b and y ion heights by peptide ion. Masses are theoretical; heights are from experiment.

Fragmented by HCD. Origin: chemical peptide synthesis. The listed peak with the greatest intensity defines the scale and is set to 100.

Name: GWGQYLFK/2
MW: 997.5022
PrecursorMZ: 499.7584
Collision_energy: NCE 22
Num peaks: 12
147.113 6 y1+
244.108 69 b2+
294.181 10 y2+
301.130 2 b3+
407.265 3 y3+
429.188 1 b4+
471.248 13 y7++
570.329 6 y4+
698.387 4 y5+
705.336 2 b6+
755.409 100 y6+
852.404 2 b7+

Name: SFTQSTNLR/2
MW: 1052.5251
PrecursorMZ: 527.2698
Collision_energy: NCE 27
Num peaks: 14
175.119 6 y1+
235.108 57 b2+
288.203 5 y2+
336.155 16 b3+
359.696 6 y6++
402.246 7 y3+
410.220 41 y7++
464.214 2 b4+
483.754 4 y8++
503.294 23 y4+
551.246 2 b5+
590.326 100 y5+
718.384 48 y6+
819.432 83 y7+

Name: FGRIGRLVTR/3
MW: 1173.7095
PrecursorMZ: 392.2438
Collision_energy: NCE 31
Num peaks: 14
175.119 100 y1+
205.097 7 b2+
276.167 26 y2+
322.714 7 y5++
344.206 70 b6++
351.224 22 y6++
361.198 11 b3+
375.235 41 y3+
400.748 7 b7++
407.767 59 y7++
450.282 15 b8++
488.319 48 y4+
500.806 19 b9++
531.304 11 b5+

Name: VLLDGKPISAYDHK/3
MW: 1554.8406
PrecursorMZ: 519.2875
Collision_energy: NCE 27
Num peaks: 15
147.113 3 y1+
213.160 32 b2+
284.172 12 y2+
326.244 1 b3+
465.738 4 y8++
529.785 1 y9++
558.296 14 y10++
562.262 2 y4+
615.809 25 y11++
633.299 2 y5+
672.351 100 y12++
720.331 4 y6+
728.893 20 y13++
833.415 1 y7+
930.468 27 y8+

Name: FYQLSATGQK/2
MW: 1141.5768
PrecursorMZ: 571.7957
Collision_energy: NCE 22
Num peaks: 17
147.113 6 y1+
275.171 1 y2+
311.139 64 b2+
332.193 10 y3+
416.730 41 y8++
433.241 12 y4+
439.198 63 b3+
498.261 21 y9++
504.278 19 y5+
552.282 19 b4+
591.310 77 y6+
639.314 5 b5+
704.394 81 y7+
710.351 3 b6+
811.398 2 b7+
832.452 100 y8+
995.516 7 y9+

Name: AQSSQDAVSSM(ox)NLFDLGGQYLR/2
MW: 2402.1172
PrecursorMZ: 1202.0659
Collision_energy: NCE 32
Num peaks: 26
175.119 31 y1+
200.103 33 b2+
287.135 18 b3+
288.203 14 y2+
374.167 7 b4+
451.266 22 y3+
502.226 5 b5+
579.325 16 y4+
617.253 15 b6+
636.346 23 y5+
688.290 18 b7+
693.368 100 y6+
787.358 13 b8+
806.452 91 y7+
874.390 4 b9+
921.479 69 y8+
1068.547 70 y9+
1181.631 23 y10+
1295.674 34 y11+
1335.584 3 b13+
1442.710 14 y12+
1529.742 21 y13+
1616.774 81 y14+
1715.842 17 y15+
1786.879 9 y16+
1901.906 7 y17+

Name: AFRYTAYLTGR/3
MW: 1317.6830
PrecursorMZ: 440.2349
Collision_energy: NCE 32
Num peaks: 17
167.098 1 y3++
175.119 18 y1+
219.113 2 b2+
223.640 3 y4++
232.140 15 y2+
320.166 2 b5++
333.188 100 y3+
375.214 9 b3+
446.272 83 y4+
538.277 4 b4+
550.796 5 y9++
609.336 40 y5+
624.330 6 y10++
639.325 19 b5+
680.373 7 y6+
710.362 52 b6+
873.425 25 b7+

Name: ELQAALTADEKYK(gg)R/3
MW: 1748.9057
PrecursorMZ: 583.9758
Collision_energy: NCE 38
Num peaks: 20
175.119 31 y1+
243.134 8 b2+
354.711 13 y4++
371.193 8 b3+
417.257 20 y2+
419.233 15 y5++
476.746 25 y6++
512.265 33 y7++
562.788 71 y8++
580.320 70 y3+
619.330 39 y9++
654.849 20 y10++
690.367 21 y11++
708.415 54 y4+
837.458 72 y5+
952.485 75 y6+
1023.522 90 y7+
1124.569 100 y8+
1237.654 12 y9+
1308.691 10 y10+